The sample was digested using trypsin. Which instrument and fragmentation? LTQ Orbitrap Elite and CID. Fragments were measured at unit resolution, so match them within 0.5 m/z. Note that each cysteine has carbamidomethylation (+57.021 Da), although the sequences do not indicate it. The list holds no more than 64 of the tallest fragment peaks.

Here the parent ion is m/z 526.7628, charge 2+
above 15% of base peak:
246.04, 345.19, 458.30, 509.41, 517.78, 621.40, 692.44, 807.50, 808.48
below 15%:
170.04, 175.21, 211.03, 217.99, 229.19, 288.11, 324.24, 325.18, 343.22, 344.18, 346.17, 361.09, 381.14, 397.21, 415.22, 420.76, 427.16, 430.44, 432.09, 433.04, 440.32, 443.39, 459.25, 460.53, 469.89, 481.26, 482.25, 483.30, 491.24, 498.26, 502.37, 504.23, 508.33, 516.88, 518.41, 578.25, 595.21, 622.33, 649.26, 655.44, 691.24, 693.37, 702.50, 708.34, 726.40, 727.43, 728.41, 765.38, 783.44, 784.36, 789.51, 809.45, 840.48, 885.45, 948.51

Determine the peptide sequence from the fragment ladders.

At charge 2+, a precursor m/z of 526.7628 gives a neutral mass of 1051.511 Da.

y series, read from the C-terminus, starting from water plus a proton (19.018):
y1 175.21: +156.19 = R
y2 288.11: +112.90 = L/I
y3 345.19: +57.08 = G
y4 458.30: +113.11 = L/I
y5 621.40: +163.10 = Y
y6 692.44: +71.04 = A
y7 807.50: +115.06 = D
Gap from the last y ion to MH+: 245.02 = tentatively M + N, order unknown

b ladder from the N-terminus, baseline proton = 1.007:
b2 246.04: +245.03 = tentatively M + N, order unknown
b3 361.09: +115.05 = D
b4 432.09: +71.00 = A
b5 595.21: +163.12 = Y
b6 708.34: +113.13 = L/I
b7 765.38: +57.04 = G
Last b ion to MH+ minus water: 269.13 = tentatively L/I + R, order unknown

Together the steps give {245.03}DAYLGLR, with each open stretch written as its mass. Mass does not tell L from I, so L stands for either.

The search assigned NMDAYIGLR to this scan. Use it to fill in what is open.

- NM: calculated 245.083, observed 245.03
The peptide's calculated mass is 1051.512 Da.

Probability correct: 99%
Fragment annotation: 175.21 = y1, 217.99 = a2, 246.04 = b2, 288.11 = y2, 343.22 = b3-H2O, 345.19 = y3, 361.09 = b3, 432.09 = b4, 433.04 = b4 iso1, 440.32 = y4-H2O, 458.30 = y4, 459.25 = y4 iso1, 469.89 = y8²⁺, 517.78 = precursor-H2O²⁺, 578.25 = b5-NH3, 595.21 = b5, 621.40 = y5, 622.33 = y5 iso1, 691.24 = b6-NH3, 692.44 = y6, 693.37 = y6 iso1, 708.34 = b6, 765.38 = b7, 789.51 = y7-H2O, 807.50 = y7, 808.48 = y7 iso1